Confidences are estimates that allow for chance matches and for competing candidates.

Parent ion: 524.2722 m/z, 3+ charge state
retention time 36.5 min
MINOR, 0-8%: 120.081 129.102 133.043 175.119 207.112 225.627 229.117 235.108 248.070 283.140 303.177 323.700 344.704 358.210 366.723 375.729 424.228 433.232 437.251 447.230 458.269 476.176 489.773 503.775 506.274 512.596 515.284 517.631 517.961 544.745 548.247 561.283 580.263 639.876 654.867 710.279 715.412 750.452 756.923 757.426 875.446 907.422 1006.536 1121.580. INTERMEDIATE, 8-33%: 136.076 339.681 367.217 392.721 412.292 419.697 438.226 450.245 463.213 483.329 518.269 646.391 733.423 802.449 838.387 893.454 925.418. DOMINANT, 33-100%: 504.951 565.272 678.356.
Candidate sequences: {"KLAVAYSC(+57.02)LDFQR": 0.99}
Mass error: -1.6 ppm
Matched intensity: 71%
Cleavages seen: 9 of 12
Stretches of unproven order: K1-V4
Fragment matches:
- 120.081: imm(F)
- 133.043: imm(C(cam))
- 136.076: imm(Y)
- 175.119: y1
- 207.112: AY-CO internal
- 225.627: y3^2
- 229.117: LD internal
- 235.108: AY internal
- 248.070: SC(+57.02) internal
- 283.140: y4^2
- 303.177: y2
- 323.700: b6^2
- 339.681: y5^2
- 358.210: b7-H2O^2
- 367.217: b7^2
- 412.292: b4
- 419.697: y6^2
- 438.226: b8-H2O^2
- 447.230: b8^2
- 450.245: y3
- 463.213: y7^2
- 476.176: SC(+57.02)LD internal
- 483.329: b5
- 503.775: b9^2
- 518.269: prec-H2O^3
- 544.745: y8^2
- 548.247: y4-NH3
- 561.283: b10^2
- 565.272: y4
- 580.263: y9^2
- 646.391: b6
- 678.356: y5
- 715.412: b7-H2O
- 733.423: b7
- 838.387: y6
- 875.446: b8-H2O
- 893.454: b8
- 925.418: y7
- 1006.536: b9

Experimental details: Resource study generating reference LC-MS/MS spectra for synthetic tryptic peptides covering nearly all canonical human gene products. Peptide pools are measured with different fragmentation schemes; there are no biological conditions. Experimental condition: run type: standard. The peptide ions were fragmented by HCD. Sample: chemically synthesised peptides.